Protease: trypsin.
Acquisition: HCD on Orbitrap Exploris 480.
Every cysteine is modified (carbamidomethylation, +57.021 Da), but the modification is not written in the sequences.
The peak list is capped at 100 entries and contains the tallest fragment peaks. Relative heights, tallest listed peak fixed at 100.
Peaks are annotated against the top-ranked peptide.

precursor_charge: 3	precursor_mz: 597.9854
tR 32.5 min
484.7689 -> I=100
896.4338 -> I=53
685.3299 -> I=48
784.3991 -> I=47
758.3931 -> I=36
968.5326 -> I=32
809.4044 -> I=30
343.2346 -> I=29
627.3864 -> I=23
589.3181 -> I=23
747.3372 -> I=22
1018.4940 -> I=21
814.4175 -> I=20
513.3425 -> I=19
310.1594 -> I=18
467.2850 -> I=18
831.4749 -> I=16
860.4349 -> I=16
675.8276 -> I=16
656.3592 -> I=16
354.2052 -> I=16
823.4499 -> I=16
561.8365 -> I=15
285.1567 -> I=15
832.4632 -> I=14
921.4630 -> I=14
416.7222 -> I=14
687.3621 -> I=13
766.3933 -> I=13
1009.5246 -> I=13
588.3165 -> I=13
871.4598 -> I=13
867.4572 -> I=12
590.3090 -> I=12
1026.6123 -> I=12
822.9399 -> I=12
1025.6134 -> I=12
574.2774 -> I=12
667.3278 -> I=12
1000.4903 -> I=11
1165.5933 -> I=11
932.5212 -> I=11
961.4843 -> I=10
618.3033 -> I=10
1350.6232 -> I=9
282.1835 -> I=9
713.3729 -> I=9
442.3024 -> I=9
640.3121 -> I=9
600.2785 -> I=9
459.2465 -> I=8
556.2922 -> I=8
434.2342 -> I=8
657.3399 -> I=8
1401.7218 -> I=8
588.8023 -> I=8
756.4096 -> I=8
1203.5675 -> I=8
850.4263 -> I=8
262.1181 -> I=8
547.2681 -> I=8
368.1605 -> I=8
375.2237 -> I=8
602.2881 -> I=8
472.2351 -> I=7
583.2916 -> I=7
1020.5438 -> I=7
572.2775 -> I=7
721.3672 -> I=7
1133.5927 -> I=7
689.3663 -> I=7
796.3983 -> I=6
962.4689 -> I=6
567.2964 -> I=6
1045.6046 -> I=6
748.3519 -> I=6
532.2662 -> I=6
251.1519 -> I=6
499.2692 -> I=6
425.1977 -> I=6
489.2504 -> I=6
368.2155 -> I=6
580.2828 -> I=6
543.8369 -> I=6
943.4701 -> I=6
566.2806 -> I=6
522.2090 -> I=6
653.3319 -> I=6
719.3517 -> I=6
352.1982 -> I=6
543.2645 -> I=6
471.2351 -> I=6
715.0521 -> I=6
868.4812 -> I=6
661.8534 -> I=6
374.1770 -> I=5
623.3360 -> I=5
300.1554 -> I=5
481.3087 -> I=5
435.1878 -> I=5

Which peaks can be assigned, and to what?
y3 = 343.2346; y6 = 627.3864; b6 = 747.3372; b9 = 1018.4940; b15-H2O²⁺ = 814.4175; y5 = 513.3425; y8 = 831.4749; b7 = 860.4349; b12²⁺ = 675.8276; y12²⁺ = 656.3592; int NAV = 285.1567; b14-NH3²⁺ = 766.3933; a5 = 590.3090; y15²⁺ = 822.9399; b10-H2O²⁺ = 574.2774; b9-H2O = 1000.4903; y9 = 932.5212; b8 = 961.4843; b5 = 618.3033; y4 = 442.3024; b11²⁺ = 640.3121; b3 = 368.1605; b8-H2O²⁺ = 472.2351; b10²⁺ = 583.2916; y10 = 1045.6046; b8-H2O = 943.4701; a6 = 719.3517; int GYLH = 471.2351; b6²⁺ = 374.1770

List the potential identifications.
{"FGYLHELTGFNAVVPK": "99%"}
Another precursor seems to contribute: HTIFGEVLSGYDVVEK [z=3] - b3 = 352.1982; y3 = 375.2237; b4 = 499.2692; b5 = 556.2922; y5 = 589.3181; b6 = 685.3299; b7 = 784.3991; y7 = 809.4044; y8 = 896.4338; y9 = 1009.5246